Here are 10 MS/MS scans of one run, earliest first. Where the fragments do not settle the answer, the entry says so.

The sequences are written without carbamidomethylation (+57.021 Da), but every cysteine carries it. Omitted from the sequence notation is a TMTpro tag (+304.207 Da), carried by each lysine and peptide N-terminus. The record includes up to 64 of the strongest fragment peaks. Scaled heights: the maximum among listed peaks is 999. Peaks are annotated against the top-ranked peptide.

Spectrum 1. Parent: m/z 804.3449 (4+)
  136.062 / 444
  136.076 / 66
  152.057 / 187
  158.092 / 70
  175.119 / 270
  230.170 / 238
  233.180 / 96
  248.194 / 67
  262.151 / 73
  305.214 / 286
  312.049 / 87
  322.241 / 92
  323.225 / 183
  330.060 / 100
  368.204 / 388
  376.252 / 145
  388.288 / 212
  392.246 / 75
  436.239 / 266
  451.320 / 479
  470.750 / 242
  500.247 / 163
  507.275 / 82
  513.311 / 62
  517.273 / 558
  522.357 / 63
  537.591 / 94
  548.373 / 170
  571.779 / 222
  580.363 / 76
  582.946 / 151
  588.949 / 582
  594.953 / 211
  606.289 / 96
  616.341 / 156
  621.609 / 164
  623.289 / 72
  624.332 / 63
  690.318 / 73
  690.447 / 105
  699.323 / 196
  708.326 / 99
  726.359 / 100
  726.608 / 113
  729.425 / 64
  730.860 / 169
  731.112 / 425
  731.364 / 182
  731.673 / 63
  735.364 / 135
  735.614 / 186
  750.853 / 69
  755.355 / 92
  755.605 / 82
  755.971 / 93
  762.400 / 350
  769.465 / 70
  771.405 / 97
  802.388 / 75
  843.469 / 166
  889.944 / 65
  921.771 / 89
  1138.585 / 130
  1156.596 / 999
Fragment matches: 158.092 -> y1-NH3 | 175.119 -> y1 | 305.214 -> tag ion | 376.252 -> b1 | 436.239 -> b5²⁺ | 470.750 -> b6-H3PO4²⁺ | 500.247 -> y5-NH3 | 513.311 -> b2 | 517.273 -> y5 | 571.779 -> b8-H3PO4²⁺ | 616.341 -> y6 | 729.425 -> y7 | 762.400 -> y15-H3PO4²⁺ | 802.388 -> y15-H2O²⁺ | 843.469 -> y8 | 1138.585 -> y11-H2O | 1156.596 -> y11
Best hit: AHSRDS(+79.97)SDS(+79.97)ADGRAT(+79.97)PSENLVPSSAR (0.45); else AHSRDS(+79.97)SDSADGRAT(+79.97)PS(+79.97)ENLVPSSAR (0.15); else AHSRDSS(+79.97)DS(+79.97)ADGRAT(+79.97)PSENLVPSSAR (0.10); else AHSRDS(+79.97)S(+79.97)DSADGRAT(+79.97)PSENLVPSSAR (0.05); else other (0.25)
Observed mass: 3213.350 Da

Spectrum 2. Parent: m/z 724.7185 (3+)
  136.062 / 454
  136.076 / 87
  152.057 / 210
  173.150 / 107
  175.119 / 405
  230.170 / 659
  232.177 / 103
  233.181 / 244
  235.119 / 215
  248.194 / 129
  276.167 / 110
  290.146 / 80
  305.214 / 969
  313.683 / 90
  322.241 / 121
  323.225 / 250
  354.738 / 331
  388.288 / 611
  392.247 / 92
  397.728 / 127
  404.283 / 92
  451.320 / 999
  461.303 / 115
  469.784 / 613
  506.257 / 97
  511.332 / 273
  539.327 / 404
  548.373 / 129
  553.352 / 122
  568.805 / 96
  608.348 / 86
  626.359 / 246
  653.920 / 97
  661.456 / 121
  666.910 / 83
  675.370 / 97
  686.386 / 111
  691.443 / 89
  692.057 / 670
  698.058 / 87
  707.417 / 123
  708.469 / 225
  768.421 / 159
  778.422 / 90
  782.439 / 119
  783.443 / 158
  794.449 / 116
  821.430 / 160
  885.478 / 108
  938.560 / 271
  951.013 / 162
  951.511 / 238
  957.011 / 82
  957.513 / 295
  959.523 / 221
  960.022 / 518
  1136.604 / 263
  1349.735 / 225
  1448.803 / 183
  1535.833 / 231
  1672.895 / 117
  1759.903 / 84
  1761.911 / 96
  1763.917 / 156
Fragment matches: 305.214 -> tag ion | 313.683 -> b3²⁺ | 354.738 -> y3²⁺ | 397.728 -> b5-H3PO4²⁺ | 451.320 -> y1 | 469.784 -> y5²⁺ | 511.332 -> a2 | 539.327 -> b2 | 568.805 -> b8-H3PO4²⁺ | 608.348 -> b3-H2O | 626.359 -> b3 | 675.370 -> y9-H3PO4²⁺ | 691.443 -> y3-NH3 | 692.057 -> p-H3PO4³⁺ | 707.417 -> b4-H2O | 708.469 -> y3 | 768.421 -> y11-H3PO4²⁺ | 794.449 -> b5-H3PO4 | 938.560 -> y5 | 1136.604 -> b8-H3PO4 | 1349.735 -> y9-H3PO4 | 1448.803 -> y10-H3PO4 | 1535.833 -> y11-H3PO4 | 1672.895 -> y12-H3PO4
Best hit: PHSVS(+79.97)LNDTETRK (0.99)
Calculated monoisotopic mass: 2171.1233 Da | Observed mass: 2171.134 Da

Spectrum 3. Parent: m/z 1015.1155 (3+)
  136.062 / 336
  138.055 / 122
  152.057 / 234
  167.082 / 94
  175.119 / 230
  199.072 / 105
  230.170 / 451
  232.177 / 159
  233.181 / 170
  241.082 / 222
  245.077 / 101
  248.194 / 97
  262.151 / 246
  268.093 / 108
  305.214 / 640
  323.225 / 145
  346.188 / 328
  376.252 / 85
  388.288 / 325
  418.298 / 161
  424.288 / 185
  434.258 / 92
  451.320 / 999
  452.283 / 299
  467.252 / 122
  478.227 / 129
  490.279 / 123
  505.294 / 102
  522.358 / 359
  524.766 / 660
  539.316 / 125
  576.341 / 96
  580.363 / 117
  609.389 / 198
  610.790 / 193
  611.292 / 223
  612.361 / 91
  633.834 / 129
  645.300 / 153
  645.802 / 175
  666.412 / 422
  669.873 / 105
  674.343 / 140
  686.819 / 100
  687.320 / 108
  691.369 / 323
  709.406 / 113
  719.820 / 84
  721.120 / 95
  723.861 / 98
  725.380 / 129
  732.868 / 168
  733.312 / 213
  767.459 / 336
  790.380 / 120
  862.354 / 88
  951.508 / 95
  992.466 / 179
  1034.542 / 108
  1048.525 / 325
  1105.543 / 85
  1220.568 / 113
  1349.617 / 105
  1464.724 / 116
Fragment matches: 245.077 -> ED internal | 305.214 -> tag ion | 346.188 -> b3²⁺ | 451.320 -> y1 | 467.252 -> b5²⁺ | 522.358 -> y2 | 524.766 -> b6²⁺ | 576.341 -> b2 | 609.389 -> y3 | 610.790 -> b8²⁺ | 611.292 -> y9²⁺ | 645.300 -> b9-H3PO4²⁺ | 645.802 -> y10-H2O²⁺ | 666.412 -> y4 | 674.343 -> b3-NH3 | 691.369 -> b3 | 767.459 -> y5 | 951.508 -> y7-H3PO4 | 1048.525 -> b6 | 1105.543 -> b7 | 1220.568 -> b8
Best hit: RDDIEDGDS(+79.97)M(+15.99)ISSATS(+79.97)DTGSAK selected as M+1 (0.45); else RDDIEDGDS(+79.97)M(+15.99)IS(+79.97)SATSDTGSAK selected as M+1 (0.15); else RDDIEDGDS(+79.97)M(+15.99)ISS(+79.97)ATSDTGSAK selected as M+1 (0.10); else RDDIEDGDS(+79.97)M(+15.99)ISSAT(+79.97)SDTGSAK selected as M+1 (0.05); else other (0.25)
Observed mass: 3042.325 Da (M+1 peak)

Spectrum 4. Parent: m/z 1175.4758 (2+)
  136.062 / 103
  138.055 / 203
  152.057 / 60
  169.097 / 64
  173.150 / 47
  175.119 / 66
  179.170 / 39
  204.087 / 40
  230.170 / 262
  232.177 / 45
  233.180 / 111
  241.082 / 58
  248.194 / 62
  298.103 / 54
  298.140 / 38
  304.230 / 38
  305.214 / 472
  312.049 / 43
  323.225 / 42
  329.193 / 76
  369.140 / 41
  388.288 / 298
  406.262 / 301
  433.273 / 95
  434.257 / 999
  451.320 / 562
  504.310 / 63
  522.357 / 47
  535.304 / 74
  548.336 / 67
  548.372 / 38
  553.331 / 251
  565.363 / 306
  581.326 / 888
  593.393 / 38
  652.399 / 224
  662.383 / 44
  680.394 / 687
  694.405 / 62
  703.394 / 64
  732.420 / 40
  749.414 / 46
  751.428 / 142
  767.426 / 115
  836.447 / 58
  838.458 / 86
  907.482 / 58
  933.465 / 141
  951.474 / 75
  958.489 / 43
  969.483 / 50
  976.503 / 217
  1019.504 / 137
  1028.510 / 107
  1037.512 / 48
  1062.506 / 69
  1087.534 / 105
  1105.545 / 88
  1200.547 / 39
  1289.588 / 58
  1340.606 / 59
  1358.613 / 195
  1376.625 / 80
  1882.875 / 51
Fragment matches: 305.214 -> tag ion | 406.262 -> a1 | 434.257 -> b1 | 451.320 -> y1 | 548.336 -> y2-NH3 | 553.331 -> a2 | 565.363 -> y2 | 581.326 -> b2 | 652.399 -> a3 | 662.383 -> b3-H2O | 680.394 -> b3 | 694.405 -> y3 | 749.414 -> b4-H2O | 751.428 -> y4 | 767.426 -> b4 | 836.447 -> b5-H3PO4 | 838.458 -> y5 | 907.482 -> y6-H3PO4 | 951.474 -> b6-H3PO4
Best hit: EFVSS(+79.97)DES(+79.97)S(+79.97)SGENK (0.90)
Calculated monoisotopic mass: 2348.9349 Da | Observed mass: 2348.937 Da

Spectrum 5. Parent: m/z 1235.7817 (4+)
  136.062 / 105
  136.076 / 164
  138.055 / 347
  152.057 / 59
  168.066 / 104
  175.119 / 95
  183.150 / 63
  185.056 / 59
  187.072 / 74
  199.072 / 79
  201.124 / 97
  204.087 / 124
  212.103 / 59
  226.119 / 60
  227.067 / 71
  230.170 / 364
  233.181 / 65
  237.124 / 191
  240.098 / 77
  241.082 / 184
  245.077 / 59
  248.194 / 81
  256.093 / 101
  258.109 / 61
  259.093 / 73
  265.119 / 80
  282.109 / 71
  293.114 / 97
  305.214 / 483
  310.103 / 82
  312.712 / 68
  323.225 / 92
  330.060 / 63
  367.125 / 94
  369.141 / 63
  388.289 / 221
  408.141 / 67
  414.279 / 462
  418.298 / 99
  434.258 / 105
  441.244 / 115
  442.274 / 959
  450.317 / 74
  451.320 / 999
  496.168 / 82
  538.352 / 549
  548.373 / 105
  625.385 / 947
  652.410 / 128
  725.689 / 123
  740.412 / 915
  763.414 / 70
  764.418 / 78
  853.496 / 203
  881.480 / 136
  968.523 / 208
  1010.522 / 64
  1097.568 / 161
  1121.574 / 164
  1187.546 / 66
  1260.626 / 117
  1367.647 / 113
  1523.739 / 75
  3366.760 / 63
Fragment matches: 136.076 -> immonium Y | 187.072 -> EG internal | 227.067 -> DE-H2O internal | 237.124 -> TY-CO internal | 240.098 -> EQ-H2O internal | 241.082 -> EE-H2O internal | 245.077 -> DE internal | 258.109 -> EQ internal | 259.093 -> EE internal | 265.119 -> TY internal | 293.114 -> YE internal | 305.214 -> tag ion | 408.141 -> YED internal | 414.279 -> a1 | 441.244 -> b5²⁺ | 442.274 -> b1 | 451.320 -> y1 | 538.352 -> y2 | 625.385 -> y3 | 652.410 -> b3 | 740.412 -> y4 | 853.496 -> y5 | 881.480 -> b5 | 968.523 -> y6 | 1010.522 -> b6 | 1097.568 -> y7 | 1260.626 -> y8 | 1367.647 -> b9 | 1523.739 -> b11
Best hit: HPINDENQDGVM(+15.99)HSDGT(+79.97)GN(+0.98)LEEEQESEGETYEDIDSSK (0.25); else HPINDENQDGVM(+15.99)HSDGTGNLEEEQES(+79.97)EGETYEDIDSSK selected as M+1 (0.20); else HPINDENQDGVM(+15.99)HS(+79.97)DGTGNLEEEQESEGETYEDIDSSK selected as M+1 (0.20); else HPINDENQDGVM(+15.99)HSDGT(+79.97)GNLEEEQESEGETYEDIDSSK selected as M+1 (0.10); else other (0.25)
Observed mass: 4939.098 Da

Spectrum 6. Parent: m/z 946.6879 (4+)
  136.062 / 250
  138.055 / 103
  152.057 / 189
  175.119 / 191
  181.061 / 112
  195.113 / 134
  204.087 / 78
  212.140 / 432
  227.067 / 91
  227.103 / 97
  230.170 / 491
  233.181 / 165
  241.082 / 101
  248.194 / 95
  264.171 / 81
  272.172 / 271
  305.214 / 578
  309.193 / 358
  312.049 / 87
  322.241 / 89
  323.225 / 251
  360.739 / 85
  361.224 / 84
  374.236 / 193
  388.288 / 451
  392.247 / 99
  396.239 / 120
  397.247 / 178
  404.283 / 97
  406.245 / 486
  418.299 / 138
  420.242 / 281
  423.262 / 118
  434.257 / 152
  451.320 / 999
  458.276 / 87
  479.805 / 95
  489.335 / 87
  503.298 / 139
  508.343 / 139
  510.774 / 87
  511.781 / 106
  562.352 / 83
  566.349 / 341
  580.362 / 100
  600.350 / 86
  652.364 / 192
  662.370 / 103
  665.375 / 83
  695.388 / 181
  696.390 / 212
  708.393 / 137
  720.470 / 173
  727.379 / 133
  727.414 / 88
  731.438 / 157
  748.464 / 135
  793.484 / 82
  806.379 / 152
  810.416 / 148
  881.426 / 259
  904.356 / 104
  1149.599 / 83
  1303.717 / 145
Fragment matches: 305.214 -> tag ion | 309.193 -> b3-H2O²⁺ | 423.262 -> b5²⁺ | 451.320 -> y1 | 479.805 -> b6²⁺ | 566.349 -> y2 | 652.364 -> b9²⁺ | 665.375 -> b12³⁺ | 695.388 -> y3 | 696.390 -> y3 isotope | 708.393 -> b13³⁺ | 720.470 -> a4 | 731.438 -> b4-NH3 | 748.464 -> b4 | 810.416 -> y4 | 1303.717 -> b9
Best hit: RSSLPITEDEKEEES(+79.97)S(+79.97)EEEDEDK selected as M+1 (0.90)
Calculated monoisotopic mass: 3781.7166 Da | Observed mass: 3782.722 Da (M+1 peak)

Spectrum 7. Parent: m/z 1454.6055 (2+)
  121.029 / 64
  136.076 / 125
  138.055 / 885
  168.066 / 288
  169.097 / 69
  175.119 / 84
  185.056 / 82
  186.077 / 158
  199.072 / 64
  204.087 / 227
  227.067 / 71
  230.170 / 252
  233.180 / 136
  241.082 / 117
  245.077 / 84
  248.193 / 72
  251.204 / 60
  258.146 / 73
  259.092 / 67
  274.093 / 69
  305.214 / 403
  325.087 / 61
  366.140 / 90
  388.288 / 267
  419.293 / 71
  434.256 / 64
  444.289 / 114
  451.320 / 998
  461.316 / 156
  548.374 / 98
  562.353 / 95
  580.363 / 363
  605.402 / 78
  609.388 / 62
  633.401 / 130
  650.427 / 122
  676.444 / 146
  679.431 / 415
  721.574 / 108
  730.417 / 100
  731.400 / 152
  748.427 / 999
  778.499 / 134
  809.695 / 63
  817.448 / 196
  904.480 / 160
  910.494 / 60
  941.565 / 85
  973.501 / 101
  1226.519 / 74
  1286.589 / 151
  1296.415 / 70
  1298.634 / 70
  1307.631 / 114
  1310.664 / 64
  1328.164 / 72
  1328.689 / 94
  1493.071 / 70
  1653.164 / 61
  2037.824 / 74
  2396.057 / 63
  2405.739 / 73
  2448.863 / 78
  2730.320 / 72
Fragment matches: 136.076 -> immonium Y | 227.067 -> ED-H2O internal | 241.082 -> EE-H2O internal | 245.077 -> ED internal | 259.092 -> EE internal | 305.214 -> tag ion | 451.320 -> y1 | 461.316 -> b1 | 562.353 -> y2-H2O | 580.363 -> y2 | 605.402 -> a3 | 633.401 -> b3 | 679.431 -> y3 | 730.417 -> b4-H2O | 731.400 -> b4-NH3 | 748.427 -> b4 | 778.499 -> y4 | 817.448 -> b5-H2O | 904.480 -> b6-H3PO4 | 941.565 -> y5 | 1328.689 -> y8
Best hit: RTADSS(+79.97)S(+79.97)S(+79.97)EDEEEYVVEK (0.55); else RTADS(+79.97)SS(+79.97)S(+79.97)EDEEEYVVEK (0.35)
Observed mass: 2907.196 Da

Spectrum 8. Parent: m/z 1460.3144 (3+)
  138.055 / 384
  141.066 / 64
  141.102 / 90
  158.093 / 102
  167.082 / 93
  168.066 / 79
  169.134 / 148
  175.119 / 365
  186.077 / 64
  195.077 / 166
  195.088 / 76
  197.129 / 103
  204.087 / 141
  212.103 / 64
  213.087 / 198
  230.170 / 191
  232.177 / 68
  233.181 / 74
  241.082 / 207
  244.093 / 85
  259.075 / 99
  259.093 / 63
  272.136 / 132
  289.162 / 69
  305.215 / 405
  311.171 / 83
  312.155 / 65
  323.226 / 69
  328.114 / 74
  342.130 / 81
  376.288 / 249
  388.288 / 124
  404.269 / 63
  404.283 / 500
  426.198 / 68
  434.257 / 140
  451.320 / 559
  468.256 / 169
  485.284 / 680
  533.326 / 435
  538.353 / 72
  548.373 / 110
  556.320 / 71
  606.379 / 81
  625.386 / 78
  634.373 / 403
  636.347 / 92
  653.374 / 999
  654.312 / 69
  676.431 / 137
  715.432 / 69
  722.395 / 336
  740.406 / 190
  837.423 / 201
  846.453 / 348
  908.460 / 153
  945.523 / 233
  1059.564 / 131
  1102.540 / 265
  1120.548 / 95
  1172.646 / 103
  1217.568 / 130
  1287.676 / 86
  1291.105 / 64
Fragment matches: 158.093 -> y1-NH3 | 169.134 -> PV-CO internal | 175.119 -> y1 | 195.088 -> GH internal | 197.129 -> PV internal | 213.087 -> PD internal | 241.082 -> EE-H2O internal | 244.093 -> DQ internal | 259.093 -> EE internal | 272.136 -> y2-NH3 | 289.162 -> y2 | 305.215 -> tag ion | 311.171 -> PVN internal | 312.155 -> PDV internal | 376.288 -> a1 | 404.283 -> b1 | 426.198 -> PDVN internal | 468.256 -> y4-NH3 | 485.284 -> y4 | 533.326 -> b2 | 556.320 -> y5 | 606.379 -> a3 | 634.373 -> b3 | 636.347 -> y6-NH3 | 653.374 -> y6 | 654.312 -> PDVNLD internal | 722.395 -> y7-H3PO4 | 837.423 -> y8-H3PO4 | 846.453 -> b5 | 908.460 -> y9-H3PO4 | 945.523 -> b6 | 1059.564 -> b7 | 1102.540 -> y11-H3PO4 | 1172.646 -> b8 | 1287.676 -> b9
Best hit: VETPDVNLDQEEEIQM(+15.99)ETDEGQGGVNGHADS(+79.97)PAPVNR selected as M+2 (0.60); else VETPDVNLDQEEEIQM(+15.99)ET(+79.97)DEGQGGVN(+0.98)GHADSPAPVNR selected as M+1 (0.15); else VETPDVNLDQEEEIQ(+0.98)M(+15.99)ET(+79.97)DEGQGGVNGHADSPAPVNR selected as M+1 (0.05); else other (0.20)
Observed mass: 4377.921 Da (M+2 peak)

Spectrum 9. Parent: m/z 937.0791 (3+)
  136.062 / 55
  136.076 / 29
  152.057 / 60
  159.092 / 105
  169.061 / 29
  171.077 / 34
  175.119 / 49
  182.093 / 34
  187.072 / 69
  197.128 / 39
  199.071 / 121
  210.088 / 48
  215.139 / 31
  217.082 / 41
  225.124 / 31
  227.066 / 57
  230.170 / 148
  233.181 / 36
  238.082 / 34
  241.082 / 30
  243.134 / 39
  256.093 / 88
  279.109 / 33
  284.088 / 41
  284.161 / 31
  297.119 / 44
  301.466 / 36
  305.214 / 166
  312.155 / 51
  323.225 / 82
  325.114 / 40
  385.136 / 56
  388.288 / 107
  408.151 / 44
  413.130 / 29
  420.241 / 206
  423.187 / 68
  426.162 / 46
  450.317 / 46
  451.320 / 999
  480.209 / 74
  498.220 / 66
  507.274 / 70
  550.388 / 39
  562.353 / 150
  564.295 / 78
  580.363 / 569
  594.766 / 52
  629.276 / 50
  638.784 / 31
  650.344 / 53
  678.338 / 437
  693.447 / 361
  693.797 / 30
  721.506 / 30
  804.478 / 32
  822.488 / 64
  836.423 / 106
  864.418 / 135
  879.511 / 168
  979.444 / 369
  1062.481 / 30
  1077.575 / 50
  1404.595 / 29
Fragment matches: 159.092 -> immonium W | 169.061 -> EG-H2O internal | 187.072 -> EG internal | 199.071 -> DT-H2O internal | 215.139 -> EL-CO internal | 217.082 -> DT internal | 225.124 -> EL-H2O internal | 243.134 -> EL internal | 305.214 -> tag ion | 420.241 -> b1 | 451.320 -> y1 | 507.274 -> b2 | 562.353 -> y2-H2O | 564.295 -> b3 | 580.363 -> y2 | 650.344 -> a4 | 678.338 -> b4 | 693.447 -> y3 | 804.478 -> y4-H2O | 822.488 -> y4 | 836.423 -> a5 | 864.418 -> b5 | 879.511 -> y5 | 979.444 -> b6 | 1062.481 -> b7-H2O | 1077.575 -> y7-H3PO4
Best hit: DSGNWDTS(+79.97)GSELS(+79.97)EGELEK selected as M+1 (0.45); else DSGNWDTSGS(+79.97)ELS(+79.97)EGELEK selected as M+1 (0.30); else DSGNWDT(+79.97)SGSELS(+79.97)EGELEK selected as M+1 (0.15)
Observed mass: 2808.215 Da (M+1 peak)

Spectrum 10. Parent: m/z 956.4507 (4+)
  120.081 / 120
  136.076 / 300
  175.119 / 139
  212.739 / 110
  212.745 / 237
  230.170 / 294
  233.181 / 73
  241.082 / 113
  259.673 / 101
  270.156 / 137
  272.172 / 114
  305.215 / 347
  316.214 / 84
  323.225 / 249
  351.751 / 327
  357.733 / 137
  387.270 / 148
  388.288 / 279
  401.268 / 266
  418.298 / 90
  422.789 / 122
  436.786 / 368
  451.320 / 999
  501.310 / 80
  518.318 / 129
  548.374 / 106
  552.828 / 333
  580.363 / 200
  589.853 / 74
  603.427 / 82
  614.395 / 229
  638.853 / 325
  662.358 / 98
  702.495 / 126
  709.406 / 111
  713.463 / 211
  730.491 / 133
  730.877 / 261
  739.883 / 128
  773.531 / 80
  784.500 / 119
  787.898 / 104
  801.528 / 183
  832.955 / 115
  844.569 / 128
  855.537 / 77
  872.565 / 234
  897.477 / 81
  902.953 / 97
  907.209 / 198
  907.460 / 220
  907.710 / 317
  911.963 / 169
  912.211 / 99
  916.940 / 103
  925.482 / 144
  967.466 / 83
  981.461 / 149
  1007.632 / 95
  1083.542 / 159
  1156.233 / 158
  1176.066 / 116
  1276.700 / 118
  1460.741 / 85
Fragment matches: 136.076 -> immonium Y | 259.673 -> b2²⁺ | 305.215 -> tag ion | 316.214 -> b3²⁺ | 401.268 -> b5²⁺ | 436.786 -> b6²⁺ | 451.320 -> y1 | 501.310 -> b2-NH3 | 518.318 -> b7²⁺ | 552.828 -> b8-H3PO4²⁺ | 580.363 -> y2 | 603.427 -> a3 | 614.395 -> b3-NH3 | 638.853 -> b10-H3PO4²⁺ | 662.358 -> y8²⁺ | 702.495 -> a4 | 709.406 -> y3 | 713.463 -> b4-NH3 | 730.491 -> b4 | 773.531 -> a5 | 784.500 -> b5-NH3 | 801.528 -> b5 | 832.955 -> y11²⁺ | 844.569 -> a6 | 855.537 -> b6-NH3 | 872.565 -> b6 | 897.477 -> y12²⁺ | 925.482 -> y5 | 1083.542 -> y15²⁺ | 1276.700 -> b10-H3PO4
Best hit: RGLVAAYS(+79.97)GDS(+79.97)DNEEELVERLESEEEK selected as M+1 (0.95)
Calculated monoisotopic mass: 3820.7579 Da | Observed mass: 3821.774 Da (M+1 peak)

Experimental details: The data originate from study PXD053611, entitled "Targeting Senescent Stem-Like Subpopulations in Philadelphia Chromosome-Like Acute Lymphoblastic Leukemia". The sample was sourced from Mus musculus. Experimental condition: run type: fraction series; material: leukemia cells from xenograft; health: CRLF2-rearranged Ph-like B-cell acute lymphoblastic leukemia; treatment: ruxolitinib in vivo; extract: TiO2 phosphopeptide enrichment; mixed channels: ruxolitinib 0, 3, 7, 28, 56 days in two xenograft models; fraction: 6. The protease used was trypsin. Instrument and fragmentation method: Q Exactive HF, HCD.